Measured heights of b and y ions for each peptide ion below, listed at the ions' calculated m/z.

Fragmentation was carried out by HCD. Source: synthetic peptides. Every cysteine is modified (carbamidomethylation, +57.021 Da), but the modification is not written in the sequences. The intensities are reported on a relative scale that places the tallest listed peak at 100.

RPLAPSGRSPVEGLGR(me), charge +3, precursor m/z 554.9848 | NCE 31
• 189.135, 11 "y(1)"
• 371.216, 7 "y(7)++"
• 414.732, 2 "y(8)++"
• 416.262, 17 "y(4)"
• 418.248, 29 "b(8)++"
• 438.282, 6 "b(4)"
• 461.764, 15 "b(9)++"
• 545.304, 23 "y(5)"
• 613.336, 12 "y(12)++"
• 624.346, 22 "b(12)++"
• 644.373, 5 "y(6)"
• 648.855, 10 "y(13)++"
• 652.857, 10 "b(13)++"
• 679.389, 2 "b(7)"
• 705.397, 8 "y(14)++"
• 709.399, 17 "b(14)++"
• 737.910, 19 "b(15)++"
• 741.425, 26 "y(7)"
• 753.923, 100 "y(15)++"
• 828.457, 15 "y(8)"

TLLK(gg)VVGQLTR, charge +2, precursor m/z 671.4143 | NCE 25
• 175.119, 20 "y(1)"
• 215.139, 34 "b(2)"
• 276.167, 12 "y(2)"
• 328.223, 8 "b(3)"
• 389.251, 11 "y(3)"
• 507.806, 26 "y(8)++"
• 517.309, 10 "y(4)"
• 564.348, 100 "y(9)++"
• 570.361, 30 "b(4)"
• 574.331, 85 "y(5)"
• 620.890, 7 "y(10)++"
• 669.429, 29 "b(5)"
• 673.399, 82 "y(6)"
• 768.498, 36 "b(6)"
• 772.468, 81 "y(7)"
• 825.519, 6 "b(7)"
• 953.578, 7 "b(8)"
• 1014.605, 32 "y(8)"
• 1066.662, 10 "b(9)"
• 1127.690, 21 "y(9)"
• 1167.710, 7 "b(10)"

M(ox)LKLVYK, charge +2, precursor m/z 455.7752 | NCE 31
• 147.113, 100 "y(1)"
• 261.127, 23 "b(2)"
• 261.668, 3 "y(4)++"
• 301.191, 1 "b(5)++"
• 310.176, 86 "y(2)"
• 325.715, 6 "y(5)++"
• 382.257, 10 "y(6)++"
• 389.222, 14 "b(3)"
• 409.245, 26 "y(3)"
• 502.306, 39 "b(4)"
• 522.329, 65 "y(4)"
• 601.374, 64 "b(5)"
• 650.424, 67 "y(5)"
• 763.508, 18 "y(6)"
• 764.438, 17 "b(6)"

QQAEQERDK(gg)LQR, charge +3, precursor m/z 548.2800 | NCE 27
• 175.119, 3 "y(1)"
• 257.124, 6 "b(2)"
• 303.178, 3 "y(2)"
• 329.703, 2 "y(4)++"
• 416.262, 3 "y(3)"
• 465.267, 8 "y(6)++"
• 529.789, 22 "y(7)++"
• 593.818, 39 "y(8)++"
• 658.339, 37 "y(9)++"
• 693.858, 100 "y(10)++"
• 757.887, 11 "y(11)++"
• 773.426, 2 "y(5)"

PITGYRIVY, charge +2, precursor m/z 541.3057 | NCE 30
• 182.081, 4 "y(1)"
• 211.144, 26 "b(2)"
• 281.150, 2 "y(2)"
• 312.192, 6 "b(3)"
• 344.692, 2 "b(6)++"
• 401.235, 6 "b(7)++"
• 450.769, 6 "b(8)++"
• 688.378, 2 "b(6)"
• 713.398, 3 "y(5)"
• 770.420, 16 "y(6)"
• 801.462, 3 "b(7)"
• 871.467, 100 "y(7)"
• 900.530, 2 "b(8)"
• 984.551, 19 "y(8)"

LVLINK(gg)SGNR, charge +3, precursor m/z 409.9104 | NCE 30
• 175.119, 10 "y(1)"
• 213.160, 47 "b(2)"
• 289.162, 4 "y(2)"
• 326.244, 9 "b(3)"
• 338.180, 12 "y(5)++"
• 346.183, 29 "y(3)"
• 395.202, 19 "y(6)++"
• 433.215, 77 "y(4)"
• 451.744, 15 "y(7)++"
• 508.286, 9 "y(8)++"
• 557.820, 2 "y(9)++"
• 675.353, 33 "y(5)"
• 789.396, 100 "y(6)"
• 902.480, 23 "y(7)"
• 1015.564, 2 "y(8)"

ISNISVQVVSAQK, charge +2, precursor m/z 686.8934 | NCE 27
• 147.113, 10 "y(1)"
• 201.123, 16 "b(2)"
• 275.171, 6 "y(2)"
• 315.166, 33 "b(3)"
• 346.208, 10 "y(3)"
• 428.250, 11 "b(4)"
• 433.241, 16 "y(4)"
• 532.309, 15 "y(5)"
• 631.377, 11 "y(6)"
• 742.409, 12 "b(7)"
• 759.436, 34 "y(7)"
• 841.478, 5 "b(8)"
• 858.504, 30 "y(8)"
• 945.536, 100 "y(9)"
• 1058.620, 16 "y(10)"
• 1172.663, 11 "y(11)"
• 1259.695, 14 "y(12)"

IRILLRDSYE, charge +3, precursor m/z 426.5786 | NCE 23
• 148.060, 23 "y(1)"
• 383.277, 2 "b(3)"
• 440.790, 4 "b(7)++"
• 484.306, 33 "b(8)++"
• 496.361, 1 "b(4)"
• 565.838, 100 "b(9)++"

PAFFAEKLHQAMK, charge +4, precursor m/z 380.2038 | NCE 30
• 147.113, 66 "y(1)"
• 169.097, 100 "b(2)"
• 278.153, 34 "y(2)"
• 307.658, 12 "y(5)++"
• 316.166, 94 "b(3)"
• 347.855, 4 "b(9)+++"
• 349.190, 28 "y(3)"
• 364.200, 13 "y(6)++"
• 390.542, 15 "b(10)+++"
• 414.221, 4 "b(11)+++"
• 428.247, 30 "y(7)++"
• 450.573, 4 "y(11)+++"
• 463.234, 43 "b(4)"
• 477.249, 31 "y(4)"
• 492.768, 22 "y(8)++"
• 521.279, 16 "b(9)++"
• 528.287, 71 "y(9)++"
• 534.271, 15 "b(5)"
• 585.309, 4 "b(10)++"
• 601.821, 68 "y(10)++"
• 614.308, 55 "y(5)"
• 663.314, 4 "b(6)"
• 675.355, 13 "y(11)++"
• 727.392, 48 "y(6)"
• 855.487, 18 "y(7)"
• 984.530, 9 "y(8)"
• 1055.567, 6 "y(9)"

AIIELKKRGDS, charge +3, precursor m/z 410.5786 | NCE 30
• 185.128, 8 "b(2)"
• 345.698, 3 "y(6)++"
• 402.240, 23 "y(7)++"
• 434.199, 3 "y(4)"
• 466.762, 21 "y(8)++"
• 523.304, 100 "y(9)++"
• 562.294, 11 "y(5)"
• 579.846, 14 "y(10)++"
• 690.389, 9 "y(6)"
• 803.473, 12 "y(7)"
• 932.516, 5 "y(8)"

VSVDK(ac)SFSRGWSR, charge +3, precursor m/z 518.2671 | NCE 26
• 187.108, 10 "b(2)"
• 448.230, 1 "y(3)"
• 491.746, 6 "y(8)++"
• 576.799, 14 "y(9)++"
• 634.313, 46 "y(10)++"
• 683.847, 69 "y(11)++"
• 727.363, 100 "y(12)++"
• 748.385, 2 "y(6)"

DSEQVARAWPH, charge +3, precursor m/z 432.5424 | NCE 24
• 156.077, 31 "y(1)"
• 203.066, 23 "b(2)"
• 253.130, 31 "y(2)"
• 332.109, 3 "b(3)"
• 333.677, 7 "y(5)++"
• 369.196, 33 "y(6)++"
• 418.730, 50 "y(7)++"
• 482.759, 82 "y(8)++"
• 547.281, 100 "y(9)++"
• 590.797, 25 "y(10)++"
• 737.384, 5 "y(6)"
• 836.453, 7 "y(7)"